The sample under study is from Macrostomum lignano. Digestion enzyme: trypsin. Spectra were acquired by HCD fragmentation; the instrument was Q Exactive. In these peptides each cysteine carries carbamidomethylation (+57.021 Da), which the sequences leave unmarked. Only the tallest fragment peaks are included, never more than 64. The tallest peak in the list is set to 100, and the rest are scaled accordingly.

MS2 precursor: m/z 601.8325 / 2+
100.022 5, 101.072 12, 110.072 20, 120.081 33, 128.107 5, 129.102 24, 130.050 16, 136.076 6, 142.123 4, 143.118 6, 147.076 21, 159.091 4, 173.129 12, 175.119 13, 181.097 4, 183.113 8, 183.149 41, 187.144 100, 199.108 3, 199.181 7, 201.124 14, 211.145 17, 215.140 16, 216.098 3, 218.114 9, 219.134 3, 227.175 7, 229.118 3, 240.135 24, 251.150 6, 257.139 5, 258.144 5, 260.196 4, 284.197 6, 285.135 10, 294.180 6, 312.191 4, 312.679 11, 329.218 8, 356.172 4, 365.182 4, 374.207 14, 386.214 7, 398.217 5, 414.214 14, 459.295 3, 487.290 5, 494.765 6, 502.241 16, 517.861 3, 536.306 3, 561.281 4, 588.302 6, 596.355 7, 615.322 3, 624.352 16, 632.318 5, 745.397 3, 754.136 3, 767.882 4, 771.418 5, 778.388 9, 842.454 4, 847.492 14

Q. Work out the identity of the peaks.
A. 101.072 (Q immonium), 110.072 (H immonium), 120.081 (F immonium), 130.050 (y1-NH3), 136.076 (Y immonium), 147.076 (y1), 183.149 (IP-CO internal), 187.144 (a2), 211.145 (IP internal), 215.140 (b2), 218.114 (y2), 251.150 (LH internal), 257.139 (HF-CO internal), 284.197 (a3), 285.135 (HF internal), 294.180 (b3-H2O), 312.191 (b3), 356.172 (HFA internal), 365.182 (y3), 374.207 (PLY internal), 398.217 (LHF internal), 414.214 (YLH internal), 487.290 (IPLY internal), 494.765 (y8++), 502.241 (y4), 561.281 (YLHF internal), 615.322 (y5), 624.352 (PLYLH internal), 771.418 (PLYLHF internal), 778.388 (y6)

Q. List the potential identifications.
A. TIPLYLHFAQ
Confidence in the match: confident, 99%

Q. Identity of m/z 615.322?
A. The ion y5 accounts for m/z 615.322: the last 5 residues (LHFAQ), charge 1+.

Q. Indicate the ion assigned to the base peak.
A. It is a2 at m/z 187.144: the first 2 residues (TI), charge 1+, minus CO.